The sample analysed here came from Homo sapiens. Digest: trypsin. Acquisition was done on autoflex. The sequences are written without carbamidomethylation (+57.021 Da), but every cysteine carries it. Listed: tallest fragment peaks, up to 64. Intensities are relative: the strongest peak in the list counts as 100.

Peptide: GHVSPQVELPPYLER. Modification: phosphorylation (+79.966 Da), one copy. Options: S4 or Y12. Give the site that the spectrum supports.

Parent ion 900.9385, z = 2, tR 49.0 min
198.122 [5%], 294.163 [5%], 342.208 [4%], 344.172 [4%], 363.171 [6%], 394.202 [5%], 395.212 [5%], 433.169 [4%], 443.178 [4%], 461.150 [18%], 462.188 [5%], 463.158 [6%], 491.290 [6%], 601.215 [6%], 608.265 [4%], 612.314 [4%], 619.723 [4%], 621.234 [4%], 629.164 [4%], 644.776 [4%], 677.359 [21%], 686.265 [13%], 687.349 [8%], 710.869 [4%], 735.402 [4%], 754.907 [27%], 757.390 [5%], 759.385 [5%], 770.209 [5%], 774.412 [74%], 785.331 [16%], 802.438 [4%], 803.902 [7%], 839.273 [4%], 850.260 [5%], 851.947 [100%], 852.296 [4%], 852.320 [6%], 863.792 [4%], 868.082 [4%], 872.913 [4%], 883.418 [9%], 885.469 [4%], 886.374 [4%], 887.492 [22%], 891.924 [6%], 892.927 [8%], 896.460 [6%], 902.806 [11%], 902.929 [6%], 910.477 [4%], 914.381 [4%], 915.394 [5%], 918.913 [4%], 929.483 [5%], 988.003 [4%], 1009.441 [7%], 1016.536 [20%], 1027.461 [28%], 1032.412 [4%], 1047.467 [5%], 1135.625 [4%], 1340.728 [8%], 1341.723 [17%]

Localized to S4: GHVS(ph)PQVELPPYLER. When tested against y_6 at 774.412, y_7 at 887.492 and b_9 at 1027.461, the placement at S4 holds and the placement at Y12 does not.

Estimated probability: 99%
Marked peaks: 363.171 = b_4-H3PO4, 461.150 = b_4, 677.359 = y_5, 686.265 = b_6, 687.349 = b_7-H3PO4, 754.907 = y_13-H3PO4(2+), 757.390 = y_6-NH3, 774.412 = y_6, 785.331 = b_7, 803.902 = y_13(2+), 851.947 = precursor-H3PO4(2+), 886.374 = a_8, 887.492 = y_7, 891.924 = precursor-H2O(2+), 914.381 = b_8, 929.483 = b_9-H3PO4, 1009.441 = b_9-H2O, 1016.536 = y_8, 1027.461 = b_9, 1340.728 = y_11